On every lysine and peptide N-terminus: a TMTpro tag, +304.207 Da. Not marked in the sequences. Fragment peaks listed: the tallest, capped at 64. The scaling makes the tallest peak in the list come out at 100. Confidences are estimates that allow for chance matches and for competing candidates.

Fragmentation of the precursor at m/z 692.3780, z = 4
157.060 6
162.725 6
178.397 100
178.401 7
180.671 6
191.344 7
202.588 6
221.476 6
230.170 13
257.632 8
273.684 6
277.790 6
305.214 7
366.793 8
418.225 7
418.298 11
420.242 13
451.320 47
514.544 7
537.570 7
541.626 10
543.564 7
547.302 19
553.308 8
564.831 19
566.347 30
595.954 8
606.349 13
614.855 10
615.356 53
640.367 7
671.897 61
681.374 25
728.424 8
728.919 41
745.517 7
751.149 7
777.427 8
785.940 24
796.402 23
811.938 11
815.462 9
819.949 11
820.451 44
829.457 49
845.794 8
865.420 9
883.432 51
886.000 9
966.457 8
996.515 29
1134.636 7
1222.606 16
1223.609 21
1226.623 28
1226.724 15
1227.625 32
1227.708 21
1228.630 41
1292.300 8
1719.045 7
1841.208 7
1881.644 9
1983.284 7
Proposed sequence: KFEDTLNNSLLSDDDK (0.99)
Modifications: only the fixed ones | Elemental formula: C102[13C]21H199N23[15N]6O41 | Precursor error: -2.7 ppm | Matched intensity: 48% | Bond coverage: 12 of 15
Peak identities: [(305.214, "tag ion"), (451.320, "y1"), (564.831, "b4 2+"), (566.347, "y2"), (606.349, "b5-H2O 2+"), (615.356, "b5 2+"), (671.897, "b6 2+"), (681.374, "y3"), (728.919, "b7 2+"), (777.427, "b8-NH3 2+"), (785.940, "b8 2+"), (796.402, "y4"), (820.451, "b9-H2O 2+"), (829.457, "b9 2+"), (865.420, "y5-H2O"), (883.432, "y5"), (886.000, "b10 2+"), (996.515, "y6")]

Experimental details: This one is from Saccharomyces cerevisiae. The sample: strain: W303; material: cells; genotype: wild type; medium: YEPD (yeast extract, peptone, glucose); method: TMT isobaric labelling. Protease: trypsin. Fragmentation used: HCD.